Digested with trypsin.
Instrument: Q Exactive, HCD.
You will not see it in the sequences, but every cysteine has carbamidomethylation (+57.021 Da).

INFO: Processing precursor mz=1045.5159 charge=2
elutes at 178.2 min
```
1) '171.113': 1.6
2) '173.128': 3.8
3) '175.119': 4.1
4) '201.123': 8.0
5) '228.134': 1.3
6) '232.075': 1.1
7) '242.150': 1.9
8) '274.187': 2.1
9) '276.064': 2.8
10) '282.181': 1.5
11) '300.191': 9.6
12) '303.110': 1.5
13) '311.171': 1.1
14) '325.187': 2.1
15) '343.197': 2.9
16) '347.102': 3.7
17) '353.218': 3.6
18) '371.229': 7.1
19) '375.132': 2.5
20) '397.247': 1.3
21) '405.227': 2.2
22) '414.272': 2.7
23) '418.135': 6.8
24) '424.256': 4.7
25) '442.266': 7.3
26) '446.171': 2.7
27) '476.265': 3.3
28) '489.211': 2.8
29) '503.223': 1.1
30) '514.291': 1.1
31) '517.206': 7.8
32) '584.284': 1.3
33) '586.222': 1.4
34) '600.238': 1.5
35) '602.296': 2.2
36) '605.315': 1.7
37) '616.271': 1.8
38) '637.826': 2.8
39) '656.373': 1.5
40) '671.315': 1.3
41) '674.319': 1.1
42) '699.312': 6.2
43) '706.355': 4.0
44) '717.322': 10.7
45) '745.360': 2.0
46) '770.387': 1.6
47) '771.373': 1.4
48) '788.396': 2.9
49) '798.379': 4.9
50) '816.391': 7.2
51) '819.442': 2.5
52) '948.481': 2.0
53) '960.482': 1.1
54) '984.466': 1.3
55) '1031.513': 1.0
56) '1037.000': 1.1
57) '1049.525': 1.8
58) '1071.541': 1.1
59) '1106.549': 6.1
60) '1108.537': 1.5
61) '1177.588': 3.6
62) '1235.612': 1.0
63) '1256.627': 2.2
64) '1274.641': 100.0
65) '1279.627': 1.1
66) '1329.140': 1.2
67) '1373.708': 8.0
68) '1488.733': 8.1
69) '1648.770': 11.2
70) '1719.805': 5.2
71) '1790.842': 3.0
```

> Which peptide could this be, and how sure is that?
SLVAACDVPAGTEITEAMVR
Certainty: near certain
Lower-ranked matches: none close

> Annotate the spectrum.
VA internal 171.11, a2 173.13, y1 175.12, b2 201.12, AC internal 232.08, VAA internal 242.15, y2 274.19, CD internal 276.06, b3-H2O 282.18, b3 300.19, AAC internal 303.11, VPAG internal 325.19, ACD internal 347.10, b4-H2O 353.22, b4 371.23, CDV internal 375.13, y3 405.23, a5 414.27, b5-H2O 424.26, b5 442.27, ACDV internal 446.17, y4 476.27, b6-H2O 584.28, b6 602.30, y12++ 637.83, b7-H2O 699.31, y6 706.36, b7 717.32, a8 788.40, b8-H2O 798.38, b8 816.39, y7 819.44, y8 948.48, y9-H2O 1031.51, p-NH3++ 1037.00, y9 1049.53, y10 1106.55, y11 1177.59, y12-H2O 1256.63, y12 1274.64, y13 1373.71, y14 1488.73, y15 1648.77, y16 1719.81, y17 1790.84

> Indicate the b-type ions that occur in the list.
b2, b3, b4, b5, b6, b7 and b8.